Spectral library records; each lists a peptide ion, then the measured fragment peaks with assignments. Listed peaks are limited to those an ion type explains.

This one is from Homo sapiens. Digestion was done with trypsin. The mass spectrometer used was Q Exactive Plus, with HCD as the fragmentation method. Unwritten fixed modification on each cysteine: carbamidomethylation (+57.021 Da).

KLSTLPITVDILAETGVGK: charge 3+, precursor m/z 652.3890
129.102 100 y1-18
130.087 15 y1-17
147.113 30 y1
204.134 35 y2
298.140 73 internal TVD-18
314.170 15 internal LAE
316.151 20 internal TVD
360.223 29 y4
461.268 33 y5
526.288 20 internal PITVD
543.352 43 b5
590.314 33 y6
623.374 20 b6-17
661.351 69 y7
753.486 40 b7
774.433 54 y8
836.526 16 b8-18
854.529 20 b8
887.514 15 y9
1002.537 25 y10
1068.632 54 b10
Est. probability: 90%